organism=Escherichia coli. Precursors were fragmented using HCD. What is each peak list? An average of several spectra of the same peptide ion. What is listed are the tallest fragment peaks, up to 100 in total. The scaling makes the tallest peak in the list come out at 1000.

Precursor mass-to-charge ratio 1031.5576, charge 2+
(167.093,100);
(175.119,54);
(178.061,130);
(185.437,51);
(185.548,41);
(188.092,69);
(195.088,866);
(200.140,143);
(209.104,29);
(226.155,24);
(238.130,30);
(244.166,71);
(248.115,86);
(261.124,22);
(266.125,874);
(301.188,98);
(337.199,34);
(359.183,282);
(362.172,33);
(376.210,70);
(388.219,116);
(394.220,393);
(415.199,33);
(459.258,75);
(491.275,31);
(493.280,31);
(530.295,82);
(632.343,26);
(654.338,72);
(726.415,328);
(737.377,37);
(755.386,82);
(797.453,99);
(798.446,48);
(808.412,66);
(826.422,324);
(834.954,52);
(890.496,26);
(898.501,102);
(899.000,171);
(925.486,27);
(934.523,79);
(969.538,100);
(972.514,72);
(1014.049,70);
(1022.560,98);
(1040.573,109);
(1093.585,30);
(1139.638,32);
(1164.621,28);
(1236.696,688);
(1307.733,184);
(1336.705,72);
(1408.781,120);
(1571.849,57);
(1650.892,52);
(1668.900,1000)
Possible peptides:
- GHAKPYTAPVAATAPVAASGPK - very strong, 99%
Theoretical neutral mass: 2061.1007 Da
Matched intensity: 88%
Cleavages seen: 18 of 21
From protein: PTS system fructose-specific EIIB'BC component (fruA, P20966)
Taxon: Escherichia coli
Peaks accounted for:
| m/z | ion |
|---|---|
| 167.09 | a2 |
| 195.09 | b2 |
| 200.14 | int AK |
| 209.10 | int HA |
| 226.16 | y2-H2O |
| 238.13 | a3 |
| 244.17 | y2 |
| 248.12 | b3-H2O |
| 261.12 | int PY |
| 266.13 | b3 |
| 301.19 | y3 |
| 337.20 | int HAK |
| 362.17 | int PYT |
| 376.21 | b4-H2O |
| 388.22 | y4 |
| 394.22 | b4 |
| 459.26 | y5 |
| 491.28 | b5 |
| 530.30 | y6 |
| 654.34 | b6 |
| 726.42 | y8 |
| 737.38 | b7-H2O |
| 755.39 | b7 |
| 797.45 | y9 |
| 798.45 | y9 isotope |
| 808.41 | b8-H2O |
| 826.42 | b8 |
| 834.95 | y18++ |
| 890.50 | y19-NH3++ |
| 898.50 | y10 |
| 899.00 | y19++ |
| 934.52 | y20++ |
| 969.54 | y11 |
| 1040.57 | y12 |
| 1093.59 | b11 |
| 1139.64 | y13 |
| 1164.62 | b12 |
| 1236.70 | y14 |
| 1307.73 | y15 |
| 1336.71 | b14 |
| 1408.78 | y16 |
| 1571.85 | y17 |
| 1650.89 | y18-H2O |
| 1668.90 | y18 |